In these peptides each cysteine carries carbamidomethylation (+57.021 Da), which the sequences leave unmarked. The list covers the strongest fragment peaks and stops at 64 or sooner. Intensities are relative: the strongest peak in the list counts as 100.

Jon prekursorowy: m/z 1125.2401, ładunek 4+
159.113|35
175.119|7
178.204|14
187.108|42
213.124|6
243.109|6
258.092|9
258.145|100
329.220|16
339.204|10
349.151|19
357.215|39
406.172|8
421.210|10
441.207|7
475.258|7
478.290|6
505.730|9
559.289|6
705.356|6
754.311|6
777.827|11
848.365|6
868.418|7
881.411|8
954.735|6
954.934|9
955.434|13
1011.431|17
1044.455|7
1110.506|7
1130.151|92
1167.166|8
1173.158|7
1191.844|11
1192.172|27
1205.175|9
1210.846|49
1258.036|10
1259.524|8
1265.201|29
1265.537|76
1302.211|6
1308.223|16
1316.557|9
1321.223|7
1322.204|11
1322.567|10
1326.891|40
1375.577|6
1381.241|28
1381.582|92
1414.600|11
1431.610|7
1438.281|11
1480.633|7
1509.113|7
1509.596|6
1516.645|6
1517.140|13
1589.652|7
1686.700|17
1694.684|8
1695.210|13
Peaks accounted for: 159.113 a2 | 175.119 y1 | 187.108 b2 | 243.109 internal GGQ | 258.092 internal PC | 258.145 b3 | 329.220 a4 | 339.204 b4-H2O | 349.151 internal YGQ | 357.215 b4 | 406.172 internal GQYG | 441.207 y7^2+ | 478.290 y3 | 505.730 y8^2+ | 559.289 b6-H2O | 705.356 b7 | 777.827 y13^2+ | 868.418 b8 | 881.411 y7 | 954.934 y16^2+ | 955.434 y16^2+ isotope | 1011.431 y26^3+ | 1044.455 y27^3+ | 1130.151 y29^3+ | 1191.844 y31^3+ | 1192.172 y31^3+ isotope | 1210.846 y32^3+ | 1265.201 y33^3+ | 1265.537 y33^3+ isotope | 1326.891 y35^3+ | 1381.241 y36^3+ | 1381.582 y36^3+ isotope | 1516.645 y26^2+ | 1517.140 y26^2+ isotope
Hits: {"SVAVYGQYGGQPCVGNAFETQSCEPTRGCPTEEGCGERFR": "fairly confident, 90%"}
Modifications: only the fixed ones | Molecular formula: C186H281N57O66S4 | Calculated mass: 4496.9267 Da | Mass error: +1.0 ppm | Share of listed intensity explained: 77% | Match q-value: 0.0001 | Measured neutral mass: 4496.931 Da

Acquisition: Sample organism: Macaca mulatta. Recorded for this sample: material: depleted plasma; health: cortical injury of primary motor cortex; time: 14 days after injury (before second infusion). The peptides result from digestion with trypsin. Tandem mass spectra were obtained on Orbitrap Fusion Lumos by means of HCD fragmentation.